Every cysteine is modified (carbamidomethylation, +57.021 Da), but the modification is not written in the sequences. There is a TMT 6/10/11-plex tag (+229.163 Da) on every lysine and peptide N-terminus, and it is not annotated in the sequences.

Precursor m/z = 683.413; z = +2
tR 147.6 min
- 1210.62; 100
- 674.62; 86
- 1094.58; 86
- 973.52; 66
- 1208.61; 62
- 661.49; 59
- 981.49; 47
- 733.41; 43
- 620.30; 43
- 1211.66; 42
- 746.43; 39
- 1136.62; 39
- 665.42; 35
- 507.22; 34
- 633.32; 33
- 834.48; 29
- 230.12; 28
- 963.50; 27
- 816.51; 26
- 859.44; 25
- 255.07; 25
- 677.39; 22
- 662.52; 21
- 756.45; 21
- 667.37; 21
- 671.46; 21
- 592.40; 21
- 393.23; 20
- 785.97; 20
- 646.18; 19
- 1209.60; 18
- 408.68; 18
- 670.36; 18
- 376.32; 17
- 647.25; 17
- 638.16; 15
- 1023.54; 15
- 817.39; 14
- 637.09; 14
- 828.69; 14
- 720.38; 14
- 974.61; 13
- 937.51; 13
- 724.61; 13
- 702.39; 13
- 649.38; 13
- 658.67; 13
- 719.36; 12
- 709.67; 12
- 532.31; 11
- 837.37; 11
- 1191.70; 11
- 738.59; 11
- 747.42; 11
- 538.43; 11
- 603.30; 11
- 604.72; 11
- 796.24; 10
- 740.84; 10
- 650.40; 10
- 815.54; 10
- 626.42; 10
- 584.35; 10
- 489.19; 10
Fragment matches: 532.31 y4; 633.32 y5; 746.43 y6; 859.44 y7; 973.52 y8; 393.23 b1; 507.22 b2; 620.30 b3; 733.41 b4; 834.48 b5; 981.49 b6; 1094.58 b7; 1191.70 b8; 255.07 y2-NH3; 489.19 b2-H2O; 603.30 b3-NH3; 816.51 b5-H2O; 963.50 b6-H2O; 592.40 a3; 674.62 precursor-H2O++; 747.42 y6 M+1; 974.61 y8 M+1
Possible sequences:
1. YNIITFLPR	0.90
Mods: only the fixed ones
Chemical formula: C63[13C]4H105N14[15N]O15
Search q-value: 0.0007
Protein: Phospholipid-transporting ATPase IA (ATP8A1, Q9Y2Q0)
Residues: 59-67
Taxon: Homo sapiens
Observed mass: 1364.811 Da
Order not shown by the fragments: none

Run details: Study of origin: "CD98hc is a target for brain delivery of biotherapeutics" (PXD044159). Sampled organism(s): Homo sapiens. Proteolysis was carried out with trypsin. Which instrument and fragmentation? Orbitrap Fusion and CID. Low-resolution MS/MS; allow 0.5 m/z on fragment masses.